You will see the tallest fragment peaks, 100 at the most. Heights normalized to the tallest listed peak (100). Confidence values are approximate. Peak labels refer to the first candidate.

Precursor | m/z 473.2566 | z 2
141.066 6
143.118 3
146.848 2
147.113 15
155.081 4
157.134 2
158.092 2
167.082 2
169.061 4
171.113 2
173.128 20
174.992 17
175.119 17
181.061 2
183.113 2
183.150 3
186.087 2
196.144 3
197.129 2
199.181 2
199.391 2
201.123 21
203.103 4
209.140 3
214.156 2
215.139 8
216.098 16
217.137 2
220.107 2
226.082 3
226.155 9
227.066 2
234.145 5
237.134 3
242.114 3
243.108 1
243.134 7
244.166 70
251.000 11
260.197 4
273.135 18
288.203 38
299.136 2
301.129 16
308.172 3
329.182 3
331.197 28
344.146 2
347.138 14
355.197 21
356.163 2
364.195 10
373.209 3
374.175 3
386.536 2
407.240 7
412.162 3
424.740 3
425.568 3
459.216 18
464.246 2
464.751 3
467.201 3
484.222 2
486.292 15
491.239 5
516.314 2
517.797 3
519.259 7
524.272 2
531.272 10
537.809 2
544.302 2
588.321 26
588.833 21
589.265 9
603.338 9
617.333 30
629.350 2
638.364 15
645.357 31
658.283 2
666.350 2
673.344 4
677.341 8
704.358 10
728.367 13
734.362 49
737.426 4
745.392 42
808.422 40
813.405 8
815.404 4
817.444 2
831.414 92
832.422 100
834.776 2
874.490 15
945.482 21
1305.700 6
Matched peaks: 832.422 is y7, 244.166 is y2, 745.392 is y6, 617.333 is y5, 201.123 is b2, 355.197 is y3-H2O, 173.128 is a2, 147.113 is y1, 486.292 is y4, 347.138 is int. SQM, 728.367 is y6-NH3, 364.195 is y6-H2O(2+), 226.155 is y2-H2O, 815.404 is y7-NH3, 373.209 is y3, 374.175 is int. MIE, 329.182 is b3, 183.113 is b2-H2O, 356.163 is int. MIE-H2O
Plausible peptides: {"ISQMIEPK": "secure"}
PTMs: none
Chemical formula: C41H72N10O13S
Precursor error: -1.5 ppm
Matched intensity: 36%
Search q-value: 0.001
Source protein: E3 ubiquitin-protein ligase DZIP3 (Dzip3, Q7TPV2)
Location: 1082-1089
Precursor neutral mass: 944.499 Da
Residues whose order the peaks leave open: none

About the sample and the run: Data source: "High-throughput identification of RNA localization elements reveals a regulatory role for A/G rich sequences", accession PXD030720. The analysed material came from Mus musculus. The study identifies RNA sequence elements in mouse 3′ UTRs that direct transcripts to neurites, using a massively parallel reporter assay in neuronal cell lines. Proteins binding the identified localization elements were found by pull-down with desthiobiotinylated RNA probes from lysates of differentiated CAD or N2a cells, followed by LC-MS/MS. For digestion, trypsin was used. Instrument for these spectra: Q Exactive HF. Fragments with a clear isotope pattern were recalculated as singly charged ions.